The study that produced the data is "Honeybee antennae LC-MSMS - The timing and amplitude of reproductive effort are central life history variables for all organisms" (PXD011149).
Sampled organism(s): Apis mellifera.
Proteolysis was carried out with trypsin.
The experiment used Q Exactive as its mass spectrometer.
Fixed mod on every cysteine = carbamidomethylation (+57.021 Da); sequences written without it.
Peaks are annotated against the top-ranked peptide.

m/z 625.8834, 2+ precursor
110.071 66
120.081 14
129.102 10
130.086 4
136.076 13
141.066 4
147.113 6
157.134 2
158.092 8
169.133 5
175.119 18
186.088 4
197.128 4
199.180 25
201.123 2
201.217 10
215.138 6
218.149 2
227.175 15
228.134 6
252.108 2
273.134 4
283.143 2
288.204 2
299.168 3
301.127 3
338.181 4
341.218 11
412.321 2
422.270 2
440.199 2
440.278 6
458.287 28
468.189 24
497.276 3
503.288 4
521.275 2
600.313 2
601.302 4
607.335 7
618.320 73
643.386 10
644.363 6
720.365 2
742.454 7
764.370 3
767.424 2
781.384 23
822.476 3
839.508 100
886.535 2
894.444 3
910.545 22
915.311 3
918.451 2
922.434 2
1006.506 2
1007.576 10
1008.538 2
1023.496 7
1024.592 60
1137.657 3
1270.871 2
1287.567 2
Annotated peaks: y1-NH3 158.09 | int(PV-CO) 169.13 | y1 175.12 | int(NA) 186.09 | int(PV) 197.13 | a2 199.18 | b2 227.18 | int(LN) 228.13 | y2 288.20 | int(LNA) 299.17 | b3 341.22 | y5 643.39 | y6 742.45 | y7-NH3 822.48 | y7 839.51 | y8 910.55 | y9 1024.59
Top hit: ILNAPVNQLIR
Match probability: 99%
Modified residues: none
Mass error: +1.3 ppm
Bonds covered: 7 of 10
From protein: Major royal jelly protein 9 (Mrjp9, A0A7M6W880)
Residues: 397-407
Protein's organism: Apis mellifera
Neutral mass: 1249.752 Da
Residues the ladder does not order: N7-L9